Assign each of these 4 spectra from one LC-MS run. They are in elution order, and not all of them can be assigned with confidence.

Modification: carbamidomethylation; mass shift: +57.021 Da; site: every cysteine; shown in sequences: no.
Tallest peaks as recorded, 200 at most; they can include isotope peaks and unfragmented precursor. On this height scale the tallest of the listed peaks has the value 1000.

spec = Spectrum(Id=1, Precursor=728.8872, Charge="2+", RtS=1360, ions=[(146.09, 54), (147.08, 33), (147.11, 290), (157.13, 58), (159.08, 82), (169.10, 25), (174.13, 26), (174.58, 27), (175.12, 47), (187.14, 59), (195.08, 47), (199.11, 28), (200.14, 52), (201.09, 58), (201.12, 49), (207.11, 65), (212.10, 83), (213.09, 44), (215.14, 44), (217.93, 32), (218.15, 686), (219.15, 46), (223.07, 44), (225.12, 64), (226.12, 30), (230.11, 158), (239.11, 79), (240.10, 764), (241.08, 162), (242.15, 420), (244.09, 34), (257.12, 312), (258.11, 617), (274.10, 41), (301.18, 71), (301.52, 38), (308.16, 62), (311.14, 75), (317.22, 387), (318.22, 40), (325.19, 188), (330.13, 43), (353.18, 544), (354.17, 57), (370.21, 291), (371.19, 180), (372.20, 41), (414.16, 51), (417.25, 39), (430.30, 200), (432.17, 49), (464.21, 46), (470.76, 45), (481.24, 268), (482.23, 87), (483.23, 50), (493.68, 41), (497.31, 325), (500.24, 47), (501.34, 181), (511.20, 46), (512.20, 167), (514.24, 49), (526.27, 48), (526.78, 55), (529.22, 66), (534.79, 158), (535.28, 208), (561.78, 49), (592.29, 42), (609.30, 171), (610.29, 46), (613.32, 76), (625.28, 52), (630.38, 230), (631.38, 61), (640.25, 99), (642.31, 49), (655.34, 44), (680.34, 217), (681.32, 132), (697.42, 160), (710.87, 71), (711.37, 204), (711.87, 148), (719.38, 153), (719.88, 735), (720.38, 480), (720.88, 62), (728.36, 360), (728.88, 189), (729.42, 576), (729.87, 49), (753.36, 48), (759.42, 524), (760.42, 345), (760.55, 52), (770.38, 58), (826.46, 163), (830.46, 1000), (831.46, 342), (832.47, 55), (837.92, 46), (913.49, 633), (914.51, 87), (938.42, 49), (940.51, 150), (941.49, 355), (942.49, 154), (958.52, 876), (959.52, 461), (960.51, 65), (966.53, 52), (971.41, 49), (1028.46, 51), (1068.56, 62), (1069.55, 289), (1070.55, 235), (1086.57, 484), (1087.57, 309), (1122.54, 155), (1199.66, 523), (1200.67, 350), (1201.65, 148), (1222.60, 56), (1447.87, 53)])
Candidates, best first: {"Q[Deamidated]QLQQAEEALVAK": "70%", "QQ[Deamidated]LQQAEEALVAK": "30%"}
Annotated peaks (best match): 147.11 (y1), 200.14 (y2-H2O), 201.09 (int(AE)), 201.12 (y2-NH3), 218.15 (y2), 219.15 (y2 13C), 230.11 (a2), 240.10 (b2-H2O), 241.08 (b2-NH3), 242.15 (int(QL)), 257.12 (int(QQ)), 258.11 (b2), 317.22 (y3), 318.22 (y3 13C), 330.13 (int(AEE)), 353.18 (b3-H2O), 354.17 (b3-NH3), 370.21 (int(QLQ)), 371.19 (b3), 372.20 (b3 13C), 430.30 (y4), 470.76 (y9-H2O++), 481.24 (b4-H2O), 501.34 (y5), 534.79 (y10-H2O++), 535.28 (y10-H2O++ 13C), 609.30 (b5-H2O), 630.38 (y6), 631.38 (y6 13C), 680.34 (b6-H2O), 681.32 (b6-NH3), 719.88 (p-H2O++), 720.38 (p-H2O++ 13C), 720.88 (p-H2O++ 13C2), 728.88 (p++), 759.42 (y7), 760.42 (y7 13C), 830.46 (y8), 831.46 (y8 13C), 832.47 (y8 13C2), 938.42 (b8-H2O), 940.51 (y9-H2O), 941.49 (y9-NH3), 942.49 (y9-NH3 13C), 958.52 (y9), 959.52 (y9 13C), 1068.56 (y10-H2O), 1069.55 (y10-NH3), 1070.55 (y10-NH3 13C), 1086.57 (y10), 1087.57 (y10 13C), 1122.54 (b10-H2O), 1199.66 (y11), 1200.67 (y11 13C)

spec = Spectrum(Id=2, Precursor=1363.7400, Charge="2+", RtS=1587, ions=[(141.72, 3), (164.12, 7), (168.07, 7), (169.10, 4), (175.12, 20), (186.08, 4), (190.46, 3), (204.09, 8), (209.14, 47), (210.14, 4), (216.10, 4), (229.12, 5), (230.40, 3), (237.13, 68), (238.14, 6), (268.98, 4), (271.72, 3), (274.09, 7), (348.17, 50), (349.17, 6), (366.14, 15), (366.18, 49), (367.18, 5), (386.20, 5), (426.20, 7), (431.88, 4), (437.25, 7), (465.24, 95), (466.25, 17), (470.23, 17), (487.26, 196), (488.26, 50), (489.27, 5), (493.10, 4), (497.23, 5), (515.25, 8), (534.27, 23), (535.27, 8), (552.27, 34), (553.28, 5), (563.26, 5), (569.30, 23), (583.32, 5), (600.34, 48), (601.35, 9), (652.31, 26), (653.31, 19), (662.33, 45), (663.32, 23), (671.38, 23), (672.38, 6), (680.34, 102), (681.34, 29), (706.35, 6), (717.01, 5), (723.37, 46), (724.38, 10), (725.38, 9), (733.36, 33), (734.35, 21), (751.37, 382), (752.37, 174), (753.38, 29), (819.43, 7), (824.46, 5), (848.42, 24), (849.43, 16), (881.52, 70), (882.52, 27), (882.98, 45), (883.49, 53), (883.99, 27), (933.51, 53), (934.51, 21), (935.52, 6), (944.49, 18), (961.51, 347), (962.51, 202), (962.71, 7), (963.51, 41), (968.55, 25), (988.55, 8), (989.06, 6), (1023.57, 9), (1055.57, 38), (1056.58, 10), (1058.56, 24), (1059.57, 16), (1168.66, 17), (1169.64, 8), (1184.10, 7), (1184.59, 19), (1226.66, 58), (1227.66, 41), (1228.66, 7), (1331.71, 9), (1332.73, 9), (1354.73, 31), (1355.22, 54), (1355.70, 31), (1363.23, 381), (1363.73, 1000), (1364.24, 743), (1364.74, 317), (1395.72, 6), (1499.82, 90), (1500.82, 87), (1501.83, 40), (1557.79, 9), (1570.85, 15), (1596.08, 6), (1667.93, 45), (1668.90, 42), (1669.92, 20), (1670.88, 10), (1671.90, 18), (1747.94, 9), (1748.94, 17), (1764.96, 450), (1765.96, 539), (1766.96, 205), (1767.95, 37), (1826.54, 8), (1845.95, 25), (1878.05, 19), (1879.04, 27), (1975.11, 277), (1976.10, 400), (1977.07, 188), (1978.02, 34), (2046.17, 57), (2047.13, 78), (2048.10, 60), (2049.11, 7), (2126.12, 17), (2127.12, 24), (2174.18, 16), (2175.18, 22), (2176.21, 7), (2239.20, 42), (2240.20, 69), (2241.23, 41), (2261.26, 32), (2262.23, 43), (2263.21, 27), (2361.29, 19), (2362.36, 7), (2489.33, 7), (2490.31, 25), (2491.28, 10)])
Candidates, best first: {"HVEVSQAPLPPAPAYLSSPLALPSQR via the M+1 peak": "90%"}
Modified residues: none
Theoretical neutral mass: 2724.4599 Da
Cleavages seen: 20 of 25
Order not fixed by the main ion series: H1-V2, P13-A14, P19-L20, P23-Q25
Annotated peaks: 169.10 (int(AP)), 175.12 (y1), 209.14 (a2), 210.14 (a2 13C), 216.10 (int(SQ)), 229.12 (int(VE)), 237.13 (b2), 238.14 (b2 13C), 348.17 (b3-H2O), 349.17 (b3-H2O 13C), 366.18 (b3), 367.18 (b3 13C), 386.20 (int(VSQA)), 437.25 (a4), 465.24 (b4), 466.25 (b4 13C), 470.23 (y4-NH3), 487.26 (y4), 488.26 (y4 13C), 489.27 (y4 13C2), 534.27 (b5-H2O), 535.27 (b5-H2O 13C), 552.27 (b5), 553.28 (b5 13C), 583.32 (y5-NH3), 600.34 (y5), 601.35 (y5 13C), 662.33 (b6-H2O), 671.38 (y6), 680.34 (b6), 681.34 (b6 13C), 723.37 (a7), 724.38 (a7 13C), 725.38 (a7 13C2), 733.36 (b7-H2O), 734.35 (b7-NH3), 751.37 (b7), 752.37 (b7 13C), 753.38 (b7 13C2), 848.42 (b8), 849.43 (b8 13C), 881.52 (y8), 882.52 (y8 13C), 882.98 (y17++), 883.49 (y17++ 13C), 883.99 (y17++ 13C2), 933.51 (a9), 934.51 (a9 13C), 935.52 (a9 13C2), 944.49 (b9-NH3), 961.51 (b9), 962.51 (b9 13C), 963.51 (b9 13C2), 968.55 (y9), 1023.57 (y20++), 1055.57 (y10), 1056.58 (y10 13C), 1058.56 (b10), 1059.57 (b10 13C), 1168.66 (y11), 1226.66 (b12), 1227.66 (b12 13C), 1228.66 (b12 13C2), 1331.71 (y12), 1354.73 (p-NH3++), 1363.23 (p++), 1363.73 (p++ 13C), 1364.24 (p++ 13C2), 1364.74 (p++ 13C3), 1499.82 (y14), 1500.82 (y14 13C), 1501.83 (y14 13C2), 1557.79 (b15), 1570.85 (y15), 1667.93 (y16), 1670.88 (b16), 1747.94 (y17-NH3), 1748.94 (y17-NH3 13C), 1764.96 (y17), 1765.96 (y17 13C), 1766.96 (y17 13C2), 1878.05 (y18), 1879.04 (y18 13C), 1975.11 (y19), 2126.12 (b21), 2127.12 (b21 13C), 2174.18 (y21), 2175.18 (y21 13C), 2239.20 (b22), 2240.20 (b22 13C), 2261.26 (y22), 2489.33 (y24), 2490.31 (y24 13C)

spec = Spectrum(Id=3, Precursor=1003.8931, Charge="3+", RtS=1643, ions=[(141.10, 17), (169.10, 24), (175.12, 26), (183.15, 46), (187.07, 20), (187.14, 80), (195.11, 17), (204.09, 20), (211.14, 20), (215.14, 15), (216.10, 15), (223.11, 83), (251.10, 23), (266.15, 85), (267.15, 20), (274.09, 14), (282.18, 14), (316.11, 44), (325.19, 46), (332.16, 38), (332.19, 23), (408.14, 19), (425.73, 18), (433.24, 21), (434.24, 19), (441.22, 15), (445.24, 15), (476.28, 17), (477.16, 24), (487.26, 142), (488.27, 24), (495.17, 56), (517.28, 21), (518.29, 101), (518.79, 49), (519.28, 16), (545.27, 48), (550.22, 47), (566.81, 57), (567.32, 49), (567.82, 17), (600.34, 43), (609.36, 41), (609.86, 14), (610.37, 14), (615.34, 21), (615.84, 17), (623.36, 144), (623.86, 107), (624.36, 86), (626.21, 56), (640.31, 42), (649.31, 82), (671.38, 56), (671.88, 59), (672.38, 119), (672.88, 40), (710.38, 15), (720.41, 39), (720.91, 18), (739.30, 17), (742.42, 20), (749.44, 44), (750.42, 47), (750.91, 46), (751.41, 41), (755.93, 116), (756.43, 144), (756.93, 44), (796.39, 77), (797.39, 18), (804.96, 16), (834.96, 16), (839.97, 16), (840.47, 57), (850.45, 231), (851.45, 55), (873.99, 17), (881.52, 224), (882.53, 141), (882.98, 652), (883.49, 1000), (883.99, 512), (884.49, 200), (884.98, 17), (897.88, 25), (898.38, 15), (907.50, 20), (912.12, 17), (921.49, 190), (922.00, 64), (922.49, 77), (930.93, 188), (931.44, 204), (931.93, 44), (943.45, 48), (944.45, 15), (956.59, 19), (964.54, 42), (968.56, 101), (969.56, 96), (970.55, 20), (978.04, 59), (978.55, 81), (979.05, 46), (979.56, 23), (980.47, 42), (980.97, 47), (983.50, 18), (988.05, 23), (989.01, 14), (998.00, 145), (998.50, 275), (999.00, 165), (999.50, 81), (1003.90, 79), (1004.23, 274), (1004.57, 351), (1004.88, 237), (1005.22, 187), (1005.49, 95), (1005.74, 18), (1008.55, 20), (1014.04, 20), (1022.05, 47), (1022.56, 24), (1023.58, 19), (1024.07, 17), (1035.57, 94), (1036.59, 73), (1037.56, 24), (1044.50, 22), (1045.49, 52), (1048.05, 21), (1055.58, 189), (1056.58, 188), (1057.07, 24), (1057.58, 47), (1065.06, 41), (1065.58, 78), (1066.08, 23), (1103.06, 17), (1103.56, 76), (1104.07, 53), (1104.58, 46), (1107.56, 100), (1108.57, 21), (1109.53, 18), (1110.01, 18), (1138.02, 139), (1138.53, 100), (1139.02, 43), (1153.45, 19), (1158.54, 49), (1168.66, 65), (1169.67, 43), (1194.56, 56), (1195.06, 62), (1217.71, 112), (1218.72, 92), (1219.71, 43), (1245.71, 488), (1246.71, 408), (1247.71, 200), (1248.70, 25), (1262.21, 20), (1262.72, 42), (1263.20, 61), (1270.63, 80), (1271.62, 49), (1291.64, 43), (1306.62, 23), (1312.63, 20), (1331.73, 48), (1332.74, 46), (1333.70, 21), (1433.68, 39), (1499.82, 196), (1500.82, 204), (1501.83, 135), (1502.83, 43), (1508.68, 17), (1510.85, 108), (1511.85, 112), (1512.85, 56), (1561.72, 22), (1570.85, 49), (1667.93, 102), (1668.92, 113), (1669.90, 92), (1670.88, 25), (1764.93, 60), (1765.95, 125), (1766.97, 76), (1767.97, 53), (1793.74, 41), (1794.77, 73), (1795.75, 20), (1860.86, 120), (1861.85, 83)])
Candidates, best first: {"KRHVEVSQAPLPPAPAYLSSPLALPSQR": "99%"}
Modified residues: none
Theoretical neutral mass: 3008.6560 Da
Cleavages seen: 17 of 27
Order not fixed by the main ion series: K1-V6, S7-Q8, P15-A16, P21-L22, P25-Q27
Annotated peaks: 175.12 (y1), 266.15 (int(PPA)), 267.15 (int(PPA) 13C), 282.18 (int(APL)), 332.16 (int(PAY)), 434.24 (int(PPAPA)), 445.24 (int(PAYL)), 487.26 (y4), 488.27 (y4 13C), 518.29 (b9++), 518.79 (b9++ 13C), 566.81 (b10++), 567.32 (b10++ 13C), 567.82 (b10++ 13C2), 600.34 (y5), 623.36 (b11++), 623.86 (b11++ 13C), 624.36 (b11++ 13C2), 671.38 (y6), 671.88 (b12++), 720.41 (b13++), 720.91 (b13++ 13C), 749.44 (b6), 750.42 (y14++), 750.91 (y14++ 13C), 751.41 (y14++ 13C2), 755.93 (b14++), 756.43 (b14++ 13C), 756.93 (b14++ 13C2), 839.97 (b16++), 873.99 (y17-H2O++), 881.52 (y8), 882.53 (y8 13C), 882.98 (y17++), 883.49 (y17++ 13C), 883.99 (y17++ 13C2), 884.49 (y17++ 13C3), 921.49 (b17++), 922.00 (b17++ 13C), 964.54 (b8), 968.56 (y9), 969.56 (y9 13C), 978.04 (b18++), 978.55 (b18++ 13C), 979.05 (b18++ 13C2), 988.05 (y19++), 1003.90 (p+++), 1004.23 (p+++ 13C), 1004.57 (p+++ 13C2), 1023.58 (y20++), 1035.57 (b9), 1037.56 (y10-H2O), 1055.58 (y10), 1056.58 (y10 13C), 1057.58 (y10 13C2), 1168.66 (y11), 1169.67 (y11 13C), 1217.71 (a11), 1218.72 (a11 13C), 1219.71 (a11 13C2), 1245.71 (b11), 1246.71 (b11 13C), 1247.71 (b11 13C2), 1262.21 (b24++), 1262.72 (b24++ 13C), 1331.73 (y12), 1332.74 (y12 13C), 1499.82 (y14), 1500.82 (y14 13C), 1501.83 (y14 13C2), 1502.83 (y14 13C3), 1510.85 (b14), 1511.85 (b14 13C), 1512.85 (b14 13C2), 1570.85 (y15)

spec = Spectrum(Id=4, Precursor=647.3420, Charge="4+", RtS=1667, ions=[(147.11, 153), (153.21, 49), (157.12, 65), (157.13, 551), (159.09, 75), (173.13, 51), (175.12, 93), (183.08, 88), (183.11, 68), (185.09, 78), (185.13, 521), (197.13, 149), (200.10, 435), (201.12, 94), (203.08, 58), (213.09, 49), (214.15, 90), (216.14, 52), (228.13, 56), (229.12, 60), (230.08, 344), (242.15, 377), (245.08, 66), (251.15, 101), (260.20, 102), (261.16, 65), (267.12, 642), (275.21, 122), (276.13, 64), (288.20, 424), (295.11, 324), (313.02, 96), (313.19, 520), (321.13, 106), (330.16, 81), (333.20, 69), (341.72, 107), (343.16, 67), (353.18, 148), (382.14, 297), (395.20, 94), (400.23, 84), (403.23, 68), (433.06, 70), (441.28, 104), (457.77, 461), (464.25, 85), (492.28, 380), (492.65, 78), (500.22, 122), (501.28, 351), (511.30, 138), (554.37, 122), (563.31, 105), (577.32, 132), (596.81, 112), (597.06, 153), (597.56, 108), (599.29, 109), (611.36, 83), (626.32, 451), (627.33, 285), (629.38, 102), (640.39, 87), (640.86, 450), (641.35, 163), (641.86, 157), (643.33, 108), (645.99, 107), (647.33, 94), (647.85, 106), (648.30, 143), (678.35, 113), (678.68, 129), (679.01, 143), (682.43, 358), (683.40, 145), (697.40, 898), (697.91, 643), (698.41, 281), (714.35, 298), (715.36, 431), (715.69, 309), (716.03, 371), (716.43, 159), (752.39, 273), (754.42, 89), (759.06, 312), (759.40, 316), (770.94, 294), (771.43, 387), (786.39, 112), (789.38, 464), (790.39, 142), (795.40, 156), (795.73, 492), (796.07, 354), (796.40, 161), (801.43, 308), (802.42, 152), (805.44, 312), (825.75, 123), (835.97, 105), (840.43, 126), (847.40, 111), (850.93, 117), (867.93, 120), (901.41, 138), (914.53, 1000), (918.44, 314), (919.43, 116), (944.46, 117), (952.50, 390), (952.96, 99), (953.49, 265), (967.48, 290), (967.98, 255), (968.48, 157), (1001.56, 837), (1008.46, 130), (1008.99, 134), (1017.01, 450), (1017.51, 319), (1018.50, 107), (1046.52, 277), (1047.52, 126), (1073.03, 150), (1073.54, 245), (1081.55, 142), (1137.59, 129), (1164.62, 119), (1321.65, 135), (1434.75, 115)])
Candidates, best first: {"KLAQLQVAYHQLFQEYDNHIK": "99%"}
Modified residues: none
Theoretical neutral mass: 2585.3391 Da
Cleavages seen: 15 of 20
Order not fixed by the main ion series: K1-A3, V7-A8, H10-Q11, N18-H19
Annotated peaks: 147.11 (y1), 260.20 (y2), 313.19 (int(LAQ)), 333.20 (b6-NH3++), 341.72 (b6++), 395.20 (y6++), 441.28 (b4), 500.22 (int(AYHQ)), 511.30 (y4), 554.37 (b5), 626.32 (y5), 627.33 (y5 13C), 640.86 (b11++), 641.35 (b11++ 13C), 641.86 (b11++ 13C2), 678.35 (y16+++), 678.68 (y16+++ 13C), 682.43 (b6), 697.40 (b12++), 697.91 (b12++ 13C), 698.41 (b12++ 13C2), 770.94 (b13++), 771.43 (b13++ 13C), 786.39 (y12++), 789.38 (y6), 790.39 (y6 13C), 867.93 (y13++), 901.41 (y7-NH3), 918.44 (y7), 944.46 (y15-NH3++), 952.96 (y15++), 1017.01 (y16++), 1017.51 (y16++ 13C), 1073.54 (y17++), 1137.59 (y18++)

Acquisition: Derived from Homo sapiens. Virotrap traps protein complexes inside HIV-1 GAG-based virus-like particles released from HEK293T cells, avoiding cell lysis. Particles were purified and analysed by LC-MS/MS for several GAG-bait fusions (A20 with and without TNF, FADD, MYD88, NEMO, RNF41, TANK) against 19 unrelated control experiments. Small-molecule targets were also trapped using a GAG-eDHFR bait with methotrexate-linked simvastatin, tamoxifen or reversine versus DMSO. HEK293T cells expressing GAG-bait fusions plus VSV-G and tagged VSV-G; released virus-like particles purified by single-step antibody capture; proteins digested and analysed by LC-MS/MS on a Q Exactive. Conditions of this sample: strain: HEK293T; material: virus-like particles; genotype: GAG-NEMO (IKBKG) bait. Digestion of the proteins employed trypsin. The experiment used HCD for fragmentation.